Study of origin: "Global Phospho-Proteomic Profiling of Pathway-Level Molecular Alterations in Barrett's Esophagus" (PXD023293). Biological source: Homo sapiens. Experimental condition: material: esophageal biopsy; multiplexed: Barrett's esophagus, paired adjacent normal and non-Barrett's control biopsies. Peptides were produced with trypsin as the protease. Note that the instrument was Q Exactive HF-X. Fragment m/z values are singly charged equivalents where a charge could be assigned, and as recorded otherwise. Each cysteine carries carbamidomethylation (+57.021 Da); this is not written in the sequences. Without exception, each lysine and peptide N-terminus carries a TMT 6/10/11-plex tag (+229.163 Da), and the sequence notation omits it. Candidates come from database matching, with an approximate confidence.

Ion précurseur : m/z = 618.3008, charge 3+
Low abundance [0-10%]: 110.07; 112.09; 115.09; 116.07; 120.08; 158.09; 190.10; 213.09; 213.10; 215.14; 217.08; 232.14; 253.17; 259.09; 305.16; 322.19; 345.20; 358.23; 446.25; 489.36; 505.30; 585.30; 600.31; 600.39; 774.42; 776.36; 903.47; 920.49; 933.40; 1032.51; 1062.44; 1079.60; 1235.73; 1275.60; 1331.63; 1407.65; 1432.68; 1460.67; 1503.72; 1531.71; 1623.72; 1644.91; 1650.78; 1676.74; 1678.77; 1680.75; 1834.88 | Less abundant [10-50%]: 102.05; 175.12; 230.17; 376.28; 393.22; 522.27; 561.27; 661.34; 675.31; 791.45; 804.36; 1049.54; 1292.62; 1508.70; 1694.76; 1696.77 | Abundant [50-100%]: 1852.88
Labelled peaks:
y(1) +R 175.12
y(2) +F 322.19
y(3) +A 393.22
y(4) +E 522.27
y(6) +IR 791.45
y(7) +E 920.49
y(8) +E 1049.54
y(10) +NE 1292.62
y(11) +D 1407.65
y(12) +T 1508.70
b(1) +D 345.20
b(2) +T 446.25
b(3) +D 561.27
b(4) +N 675.31
b(5) +E 804.36
b(6) +E 933.40
b(7) +E 1062.44
b(9) +IR 1331.63
b(10) +E 1460.67
b(11) +A 1531.71
b(12) +F 1678.77
y(1)-NH3 158.09
y(2)-NH3 305.16
y(5)-NH3 661.34
y(6)-NH3 774.42
y(7)-NH3 903.47
y(8)-NH3 1032.51
y(10)-NH3 1275.60
a(5) 776.36
a(10) 1432.68
a(11) 1503.72
a(12) 1650.78
p 1852.88
internal TD 217.08
internal EE 259.09
immonium E 102.05
immonium R-NH3 112.09
immonium F 120.08
cleaved tag 230.17
Interpretation: DTDNEEEIREAFR
Estimated confidence: almost certain
Could also be: none
Mods: only the fixed ones | Formula: C74[13C]4H122N21[15N]O30 | Monoisotopic mass: 1851.8802 Da | Mass error: +0.2 ppm | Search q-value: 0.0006 | Organism: Homo sapiens | Observed mass: 1851.881 Da | Residues the ladder does not order: I8-R9